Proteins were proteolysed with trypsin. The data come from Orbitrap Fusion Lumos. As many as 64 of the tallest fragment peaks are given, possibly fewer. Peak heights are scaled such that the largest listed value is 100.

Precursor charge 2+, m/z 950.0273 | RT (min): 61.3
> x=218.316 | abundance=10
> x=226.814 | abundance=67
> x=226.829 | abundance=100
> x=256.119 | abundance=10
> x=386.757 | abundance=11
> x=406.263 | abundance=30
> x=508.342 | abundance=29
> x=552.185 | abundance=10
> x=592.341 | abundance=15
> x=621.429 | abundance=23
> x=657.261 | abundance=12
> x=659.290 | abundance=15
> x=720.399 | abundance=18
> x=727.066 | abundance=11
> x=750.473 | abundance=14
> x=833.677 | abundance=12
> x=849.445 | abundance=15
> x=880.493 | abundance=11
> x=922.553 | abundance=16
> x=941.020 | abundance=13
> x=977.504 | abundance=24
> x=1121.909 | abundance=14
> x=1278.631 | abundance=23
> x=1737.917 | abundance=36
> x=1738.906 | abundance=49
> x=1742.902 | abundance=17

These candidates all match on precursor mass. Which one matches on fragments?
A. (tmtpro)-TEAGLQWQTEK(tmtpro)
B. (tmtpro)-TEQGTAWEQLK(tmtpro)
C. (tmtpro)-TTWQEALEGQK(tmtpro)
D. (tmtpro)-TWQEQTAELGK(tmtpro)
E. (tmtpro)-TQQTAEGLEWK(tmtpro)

D

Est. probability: 99%
Peak annotations: b1 406.263; y2 508.342; b2 592.341; y3 621.429; b3 720.399; y4 750.473; b4 849.445; y6 922.553; prec-H2O(2+) 941.020; b5 977.504; b8 1278.631